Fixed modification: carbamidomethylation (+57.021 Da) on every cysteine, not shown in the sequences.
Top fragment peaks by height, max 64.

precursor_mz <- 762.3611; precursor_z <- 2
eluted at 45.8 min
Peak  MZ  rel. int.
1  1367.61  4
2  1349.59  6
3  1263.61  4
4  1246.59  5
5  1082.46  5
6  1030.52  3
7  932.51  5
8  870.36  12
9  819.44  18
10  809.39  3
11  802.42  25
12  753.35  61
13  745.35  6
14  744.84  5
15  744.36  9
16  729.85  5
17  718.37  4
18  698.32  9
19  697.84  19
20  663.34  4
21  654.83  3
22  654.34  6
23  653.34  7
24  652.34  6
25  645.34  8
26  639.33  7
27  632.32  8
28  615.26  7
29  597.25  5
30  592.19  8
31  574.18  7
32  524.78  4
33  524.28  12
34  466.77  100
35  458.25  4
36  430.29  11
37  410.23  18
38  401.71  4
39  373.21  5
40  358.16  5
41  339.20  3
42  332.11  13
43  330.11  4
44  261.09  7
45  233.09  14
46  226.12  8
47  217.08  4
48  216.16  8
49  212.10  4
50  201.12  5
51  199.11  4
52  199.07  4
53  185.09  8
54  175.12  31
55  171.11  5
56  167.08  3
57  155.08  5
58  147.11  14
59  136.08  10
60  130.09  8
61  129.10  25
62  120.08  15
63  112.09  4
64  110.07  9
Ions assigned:
y1 +R 175.12
y3 +VR 430.29
y6 +PYE 819.44
y6++ 410.23
y7 +L 932.51
y7++ 466.77
y8++ +D 524.28
y10 +SE 1263.61
y10++ 632.32
y11++ +M 697.84
b2 +EM 261.09
b5 +SED 592.19
b11 1349.59
y6-NH3 802.42
y6-NH3++ 401.71
y7-NH3++ 458.25
y8-NH3 1030.52
y10-NH3 1246.59
b3-H2O 330.11
b5-H2O 574.18
a2 233.09
p-H2O++ 753.35
int(SE-H2O) 199.07
int(SE) 217.08
int(SED) 332.11
int(EDL) 358.16
int(PYEVR) 645.34
R-NH3 immonium 112.09
Y immonium 136.08
Peptide call: EMSEDLPYEVRR
Estimated confidence: very strong, 99%
Monoisotopic mass: 1522.7086 Da | Cleavages seen: 7 of 11 | Stretches of unproven order: S3-E4, P7-E9, V10-R11

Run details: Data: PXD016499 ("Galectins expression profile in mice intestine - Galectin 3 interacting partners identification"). Organism of origin: Mus musculus. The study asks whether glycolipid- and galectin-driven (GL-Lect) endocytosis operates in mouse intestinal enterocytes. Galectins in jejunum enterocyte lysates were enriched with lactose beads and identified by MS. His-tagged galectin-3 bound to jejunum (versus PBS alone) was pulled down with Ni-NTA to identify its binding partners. The sample: strain: C57BL/6; material: jejunum enterocytes. Digest: trypsin. Fragmented by HCD.